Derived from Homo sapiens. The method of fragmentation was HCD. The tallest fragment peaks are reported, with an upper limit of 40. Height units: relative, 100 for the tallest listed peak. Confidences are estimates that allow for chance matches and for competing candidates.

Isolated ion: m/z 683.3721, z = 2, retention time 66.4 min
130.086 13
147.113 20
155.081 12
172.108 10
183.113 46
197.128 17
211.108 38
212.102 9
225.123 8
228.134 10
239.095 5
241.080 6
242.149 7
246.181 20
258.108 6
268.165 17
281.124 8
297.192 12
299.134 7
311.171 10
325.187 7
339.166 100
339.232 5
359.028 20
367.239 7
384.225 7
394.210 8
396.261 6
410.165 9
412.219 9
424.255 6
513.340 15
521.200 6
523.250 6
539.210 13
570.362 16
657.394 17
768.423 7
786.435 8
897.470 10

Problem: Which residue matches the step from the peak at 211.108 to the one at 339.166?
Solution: It works out to 128.058, which fits glutamine (Q) (residue mass 128.059).

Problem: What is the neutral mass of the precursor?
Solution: 1364.730 Da, i.e. (m/z − 1.00728) × 2.

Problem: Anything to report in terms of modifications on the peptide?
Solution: Yes, the peptide carries cyclisation to pyroglutamate on the N-terminus.

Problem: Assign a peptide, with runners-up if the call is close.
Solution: (pyro)-QVQLQESGPGLVK
Conf.: 99%

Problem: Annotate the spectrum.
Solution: 130.086 (y1-NH3); 147.113 (y1); 155.081 (GP internal); 183.113 (a2); 211.108 (b2); 212.102 (GPG internal); 228.134 (VQ internal); 242.149 (QL internal); 246.181 (y2); 258.108 (QE internal); 268.165 (PGL internal); 299.134 (SGPG internal); 311.171 (a3); 325.187 (GPGL internal); 339.166 (b3); 513.340 (y5); 570.362 (y6); 657.394 (y7); 768.423 (y8-H2O); 786.435 (y8); 897.470 (y9-NH3)

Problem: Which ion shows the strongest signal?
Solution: m/z 339.166 is identified as b3, representing the first 3 residues (QVQ), charge 1+.